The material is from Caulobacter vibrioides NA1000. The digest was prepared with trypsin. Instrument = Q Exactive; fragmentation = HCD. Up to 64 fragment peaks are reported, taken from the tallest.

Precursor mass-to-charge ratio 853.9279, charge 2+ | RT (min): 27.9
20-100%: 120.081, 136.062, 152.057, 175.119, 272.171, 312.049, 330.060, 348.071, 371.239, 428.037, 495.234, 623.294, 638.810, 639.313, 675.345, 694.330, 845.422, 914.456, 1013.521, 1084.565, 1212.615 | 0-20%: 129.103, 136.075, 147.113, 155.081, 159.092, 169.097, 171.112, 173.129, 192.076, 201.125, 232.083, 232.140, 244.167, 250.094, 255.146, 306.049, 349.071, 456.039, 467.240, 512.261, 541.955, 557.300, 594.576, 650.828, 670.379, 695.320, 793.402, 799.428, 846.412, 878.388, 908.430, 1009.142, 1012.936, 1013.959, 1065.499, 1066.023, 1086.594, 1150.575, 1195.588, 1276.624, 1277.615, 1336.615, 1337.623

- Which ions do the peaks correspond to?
  175.119 is y1+, 272.171 is y2+, 371.239 is y3+, 557.300 is y5+, 670.379 is y6+, 799.428 is y7+, 914.456 is y8+, 1013.521 is y9+, 1084.565 is y10+, 1212.615 is y11+, 675.345 is y12++, 495.234 is b4+, 623.294 is b5+, 694.330 is b6+, 793.402 is b7+, 908.430 is b8+, 1336.615 is b12+, 255.146 is y2-NH3+, 1195.588 is y11-NH3+, 467.240 is a4+, 845.422 is precursor-NH3++, 171.112 is internal AV, 512.261 is internal VFHQ, 120.081 is imm F, 1337.623 is b12+ isotope

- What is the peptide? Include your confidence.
  #1 [Gln->pyro-Glu]-QVFHQAVDELADVPR (prob. 99%)

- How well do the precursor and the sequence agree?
  The calculated m/z is 853.9285, so the error is -0.7 ppm.

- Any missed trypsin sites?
  None.

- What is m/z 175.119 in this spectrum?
  Identity of m/z 175.119: y1+ - the last residue (R), charge 1+.

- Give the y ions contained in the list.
  y1, y2, y3, y5, y6, y7, y8, y9, y10, y11 and y12.